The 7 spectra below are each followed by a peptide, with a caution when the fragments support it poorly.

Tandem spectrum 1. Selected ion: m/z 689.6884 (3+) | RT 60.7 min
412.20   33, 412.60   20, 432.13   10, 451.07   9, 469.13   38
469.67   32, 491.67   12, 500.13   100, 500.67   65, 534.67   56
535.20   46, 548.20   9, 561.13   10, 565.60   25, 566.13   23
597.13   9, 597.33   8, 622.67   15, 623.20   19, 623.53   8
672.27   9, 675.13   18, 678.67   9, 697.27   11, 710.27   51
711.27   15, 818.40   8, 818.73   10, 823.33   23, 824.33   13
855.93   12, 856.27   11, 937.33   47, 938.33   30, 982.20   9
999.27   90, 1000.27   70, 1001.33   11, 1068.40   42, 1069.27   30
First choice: [TMTpro]-YEILNMPNLNEEQR
Chance of being right: 99%
Alternative assignments: none
Protein's organism: Staphylococcus aureus
Order not shown by the fragments: Y1-E2, P7-L9, E12-R14
Interpreted peaks:
* 432.13 = y3+
* 500.13 = y8++
* 561.13 = y4+
* 565.60 = y9++
* 597.13 = b2+
* 623.20 = y10++
* 675.13 = y5+
* 697.27 = b9++
* 710.27 = b3+
* 711.27 = b3+ isotope
* 818.73 = b11++
* 823.33 = b4+
* 824.33 = b4+ isotope
* 937.33 = b5+
* 938.33 = b5+ isotope
* 999.27 = y8+
* 1000.27 = y8+ isotope
* 1068.40 = b6+
* 1069.27 = b6+ isotope

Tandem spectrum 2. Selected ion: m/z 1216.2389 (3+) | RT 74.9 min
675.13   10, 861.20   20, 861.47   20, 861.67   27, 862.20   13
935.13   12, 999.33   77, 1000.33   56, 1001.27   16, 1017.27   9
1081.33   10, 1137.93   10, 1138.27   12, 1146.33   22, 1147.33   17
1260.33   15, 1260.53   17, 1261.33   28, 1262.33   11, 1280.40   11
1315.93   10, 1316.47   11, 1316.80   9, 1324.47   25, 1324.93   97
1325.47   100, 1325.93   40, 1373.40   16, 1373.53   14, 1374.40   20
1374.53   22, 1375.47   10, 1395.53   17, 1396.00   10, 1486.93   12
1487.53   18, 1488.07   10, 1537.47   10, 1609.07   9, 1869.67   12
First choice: [TMTpro]-DNNFNK[Glutaryl]EQQNAFYEILNM[Oxidation]PNLNEEQR
Chance of being right: 40%
Alternative assignments: none
Interpreted peaks:
* 675.13 = y5+
* 861.67 = b11++
* 935.13 = b12++
* 999.33 = y8+
* 1000.33 = y8+ isotope
* 1081.33 = b14++
* 1137.93 = b15++
* 1146.33 = y9+
* 1147.33 = y9+ isotope
* 1260.53 = y10+
* 1280.40 = b7+
* 1315.93 = b18-NH3++ or b18-H2O++
* 1324.93 = b18++
* 1373.53 = y11+

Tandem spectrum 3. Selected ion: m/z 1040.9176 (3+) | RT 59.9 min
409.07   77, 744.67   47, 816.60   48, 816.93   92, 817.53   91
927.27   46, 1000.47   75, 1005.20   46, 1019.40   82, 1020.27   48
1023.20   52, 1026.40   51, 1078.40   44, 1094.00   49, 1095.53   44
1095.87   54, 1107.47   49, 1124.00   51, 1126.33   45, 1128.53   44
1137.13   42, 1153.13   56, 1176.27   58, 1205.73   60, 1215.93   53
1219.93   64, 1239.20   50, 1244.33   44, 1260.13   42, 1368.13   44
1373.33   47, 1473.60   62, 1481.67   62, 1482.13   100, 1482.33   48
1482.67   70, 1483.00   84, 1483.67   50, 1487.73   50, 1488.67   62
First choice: unidentified

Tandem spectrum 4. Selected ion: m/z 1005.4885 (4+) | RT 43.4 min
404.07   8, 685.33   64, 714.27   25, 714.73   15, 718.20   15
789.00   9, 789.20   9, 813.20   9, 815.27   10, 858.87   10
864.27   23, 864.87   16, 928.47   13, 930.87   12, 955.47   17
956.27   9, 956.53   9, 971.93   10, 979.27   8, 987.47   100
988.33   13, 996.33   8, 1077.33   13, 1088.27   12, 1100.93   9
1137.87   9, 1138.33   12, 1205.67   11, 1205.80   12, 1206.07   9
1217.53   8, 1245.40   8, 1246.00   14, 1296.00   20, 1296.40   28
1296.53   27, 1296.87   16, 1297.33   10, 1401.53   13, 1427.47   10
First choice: [TMTpro]-EIQQELSSGRNEGQLN[Deamidated]GETNTPIEGNQAGDAAASAR with an M+1 precursor
Chance of being right: 70%
Alternative assignments: [TMTpro]-EIQQELSSGRNEGQLNGETN[Deamidated]TPIEGNQAGDAAASAR with an M+1 precursor (prob. 15%)
Interpreted peaks under the best match:
* 404.07 = y4+
* 714.27 = y15++
* 718.20 = y8+
* 789.00 = y9+
* 930.87 = b14++
* 987.47 = b15++
* 1088.27 = y12+
* 1138.33 = b18++
* 1217.53 = y13+
* 1246.00 = b20++
* 1296.40 = b21++
* 1401.53 = b23++
* 1427.47 = y15+

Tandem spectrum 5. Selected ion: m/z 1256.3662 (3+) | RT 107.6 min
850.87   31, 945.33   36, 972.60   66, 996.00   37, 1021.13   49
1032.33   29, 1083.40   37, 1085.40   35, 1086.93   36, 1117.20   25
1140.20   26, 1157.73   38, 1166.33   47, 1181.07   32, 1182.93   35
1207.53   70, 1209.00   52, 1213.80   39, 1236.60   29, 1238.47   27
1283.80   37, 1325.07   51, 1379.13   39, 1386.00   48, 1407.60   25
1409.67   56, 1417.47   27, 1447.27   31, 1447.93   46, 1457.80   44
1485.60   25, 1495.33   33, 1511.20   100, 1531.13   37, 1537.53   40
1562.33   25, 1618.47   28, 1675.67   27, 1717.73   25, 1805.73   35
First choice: [TMTpro]-LGGLTQAPGNPVLAVQIN[Deamidated]QDK[TMTpro]NFAFLEFR
Chance of being right: 10%
Alternative assignments: [TMTpro]-LGGLTQAPGNPVLAVQ[Deamidated]INQDK[TMTpro]NFAFLEFR (prob. 10%); [TMTpro]-LGGLTQAPGNPVLAVQINQ[Deamidated]DK[TMTpro]NFAFLEFR (prob. 10%); [TMTpro]-LGGLTQAPGNPVLAVQINQDK[TMTpro]N[Deamidated]FAFLEFR (prob. 10%)
Localization is not certain.
Interpreted peaks under the best match:
* 945.33 = b7+
* 1117.20 = y28+++
* 1409.67 = b12+
* 1447.27 = y23++
* 1511.20 = y24++
* 1562.33 = y25++
* 1618.47 = y26++
* 1675.67 = y28++

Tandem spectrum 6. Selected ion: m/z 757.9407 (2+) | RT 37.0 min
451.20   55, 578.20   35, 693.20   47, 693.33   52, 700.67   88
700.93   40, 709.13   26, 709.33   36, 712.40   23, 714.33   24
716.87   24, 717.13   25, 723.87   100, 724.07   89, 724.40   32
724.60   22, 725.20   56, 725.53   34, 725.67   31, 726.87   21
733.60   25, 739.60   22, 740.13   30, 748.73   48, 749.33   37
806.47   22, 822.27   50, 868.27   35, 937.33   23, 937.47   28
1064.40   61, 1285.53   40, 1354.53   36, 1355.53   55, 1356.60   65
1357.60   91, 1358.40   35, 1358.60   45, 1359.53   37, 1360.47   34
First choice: [TMTpro]-SGEMIK[Glutaryl]K[TMTpro]
Chance of being right: 90%
Alternative assignments: none
Protein's organism: Homo sapiens
Order not shown by the fragments: S1-E3
Interpreted peaks:
* 451.20 = y1+
* 578.20 = b3+
* 693.33 = y2+
* 709.33 = b4+
* 748.73 = parent-H2O++
* 806.47 = y3+
* 822.27 = b5+
* 937.47 = y4+
* 1064.40 = b6+

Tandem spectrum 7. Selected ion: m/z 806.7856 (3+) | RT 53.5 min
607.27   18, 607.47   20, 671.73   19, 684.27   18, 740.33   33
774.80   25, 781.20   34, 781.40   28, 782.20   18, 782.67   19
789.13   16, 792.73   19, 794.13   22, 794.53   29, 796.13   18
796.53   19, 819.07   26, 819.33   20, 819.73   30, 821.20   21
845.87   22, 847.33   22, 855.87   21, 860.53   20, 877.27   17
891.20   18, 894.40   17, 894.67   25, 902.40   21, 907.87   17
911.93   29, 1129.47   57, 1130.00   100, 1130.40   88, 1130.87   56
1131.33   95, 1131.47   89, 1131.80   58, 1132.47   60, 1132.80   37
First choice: [TMTpro]-GIYAYGFEK[TMTpro]PS[Dehydrated]AIQQR
Chance of being right: 35%
Alternative assignments: none
Interpreted peaks:
* 607.47 = y8++
* 684.27 = y6+
* 781.20 = y7+
* 819.73 = b9++
* 855.87 = y12++
* 891.20 = y13++
* 902.40 = b11++

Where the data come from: Organism of origin: Homo sapiens. Sample conditions: material: pluripotent stem cell chromatin; extract: anti-PCGF3+5 chromatin immunoprecipitation (RIME). The proteins had been digested by trypsin. Acquisition: CID on Orbitrap Fusion Lumos. The fragment scans are low resolution (about ±0.5 m/z).